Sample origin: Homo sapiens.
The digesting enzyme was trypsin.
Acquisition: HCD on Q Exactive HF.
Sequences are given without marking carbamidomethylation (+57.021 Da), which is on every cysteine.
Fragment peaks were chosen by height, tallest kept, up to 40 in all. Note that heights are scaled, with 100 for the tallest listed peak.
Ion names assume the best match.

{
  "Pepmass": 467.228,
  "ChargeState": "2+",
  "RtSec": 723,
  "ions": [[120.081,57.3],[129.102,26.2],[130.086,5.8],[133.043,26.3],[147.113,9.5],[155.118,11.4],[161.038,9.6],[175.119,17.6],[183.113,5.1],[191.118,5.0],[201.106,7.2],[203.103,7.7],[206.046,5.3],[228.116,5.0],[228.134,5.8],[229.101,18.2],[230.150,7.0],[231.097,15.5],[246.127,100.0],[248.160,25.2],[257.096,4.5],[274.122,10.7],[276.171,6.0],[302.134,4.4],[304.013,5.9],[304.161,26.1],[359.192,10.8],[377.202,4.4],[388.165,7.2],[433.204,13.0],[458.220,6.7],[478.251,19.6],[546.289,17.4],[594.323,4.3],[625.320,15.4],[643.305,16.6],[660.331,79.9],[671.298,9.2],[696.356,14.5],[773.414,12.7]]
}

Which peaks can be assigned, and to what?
{"175.119": "y1", "304.161": "y2", "433.204": "y3", "546.289": "y4", "660.331": "y5", "773.414": "y6", "274.122": "b2", "388.165": "b3", "643.305": "y5-NH3", "133.043": "a1", "246.127": "a2", "458.220": "parent-H2O^2+", "228.134": "LN internal"}

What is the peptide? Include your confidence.
1. CLNLEER	almost certain, 99%
Probably mixed in: FKTEAQAFTETK, 3+, precursor 467.57. Ions: y1 147.113, y2 248.160, b2 276.171, y3 377.202, y4 478.251, y5 625.320, y6 696.356